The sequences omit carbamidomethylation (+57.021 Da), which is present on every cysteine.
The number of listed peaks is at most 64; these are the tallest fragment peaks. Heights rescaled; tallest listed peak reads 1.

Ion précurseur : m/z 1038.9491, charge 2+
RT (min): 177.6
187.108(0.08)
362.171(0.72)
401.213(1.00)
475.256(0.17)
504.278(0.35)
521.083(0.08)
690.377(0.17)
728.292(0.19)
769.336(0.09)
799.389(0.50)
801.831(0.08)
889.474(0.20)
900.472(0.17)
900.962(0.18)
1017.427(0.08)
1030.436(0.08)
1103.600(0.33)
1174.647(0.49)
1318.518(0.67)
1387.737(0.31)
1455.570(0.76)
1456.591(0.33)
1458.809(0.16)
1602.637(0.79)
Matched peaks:
m/z 799.389: y5
m/z 1318.518: y9
m/z 1455.570: y10
m/z 728.292: y10++
m/z 1602.637: y11
m/z 801.831: y11++
m/z 362.171: b3
m/z 475.256: b4
m/z 1030.436: precursor-NH3++
Hits:
1. TPYIFHCEDDWQFYR: 90%
Mods: only the fixed ones
Precursor mass error: +0.0 ppm
Explained intensity: 50%
Cleavages seen: 5 of 14
Source protein: Glycosyltransferase family 2 protein (PP_4939, Q88D88)
Protein positions: 87-101
Protein's organism: Pseudomonas putida

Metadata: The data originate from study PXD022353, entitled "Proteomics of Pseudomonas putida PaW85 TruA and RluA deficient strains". Sample origin: Pseudomonas putida KT2440. Experimental condition: strain: PaW85 (KT2440 isogenic); material: whole cells; genotype: truA deletion; medium: M9 glucose + casamino acids; time: mid-log phase. Protease used: trypsin. The instrument was LTQ Orbitrap XL.